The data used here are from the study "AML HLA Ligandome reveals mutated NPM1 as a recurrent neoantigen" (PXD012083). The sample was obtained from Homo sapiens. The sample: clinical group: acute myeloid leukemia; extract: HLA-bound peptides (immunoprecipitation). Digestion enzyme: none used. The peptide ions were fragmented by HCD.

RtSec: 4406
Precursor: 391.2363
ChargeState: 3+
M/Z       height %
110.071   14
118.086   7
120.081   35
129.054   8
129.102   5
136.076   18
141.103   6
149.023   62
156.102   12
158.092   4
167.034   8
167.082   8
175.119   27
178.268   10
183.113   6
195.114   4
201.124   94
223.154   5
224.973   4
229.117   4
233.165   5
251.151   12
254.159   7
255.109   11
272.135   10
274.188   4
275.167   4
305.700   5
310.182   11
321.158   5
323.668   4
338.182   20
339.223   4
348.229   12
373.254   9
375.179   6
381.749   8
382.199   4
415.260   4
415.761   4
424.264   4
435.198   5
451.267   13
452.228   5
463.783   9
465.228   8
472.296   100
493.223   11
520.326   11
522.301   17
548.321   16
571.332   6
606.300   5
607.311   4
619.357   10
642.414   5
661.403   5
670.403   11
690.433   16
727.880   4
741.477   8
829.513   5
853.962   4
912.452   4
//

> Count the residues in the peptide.
10 residues.

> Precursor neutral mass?
Evaluating 3 × (m/z − 1.00728) gives 1170.687 Da.

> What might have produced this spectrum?
1. DIPRGIFVVR [99%]

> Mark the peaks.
{"imm F": 120.081, "y(1)-NH3": 158.092, "y(1)": 175.119, "a(2)": 201.124, "b(2)": 229.117, "int(PR)": 254.159, "y(2)": 274.188, "y(3)": 373.254, "y(7)-NH3^2+": 415.260, "int(IPRG)": 424.264, "y(8)-NH3^2+": 463.783, "y(8)^2+": 472.296, "y(4)": 520.326, "int(PRGIF)": 571.332, "int(PRGIFV)": 670.403, "y(6)": 690.433, "y(7)-NH3": 829.513}

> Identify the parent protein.
U6 snRNA-associated Sm-like protein LSm1 (LSM1, O15116), residues 58 to 67.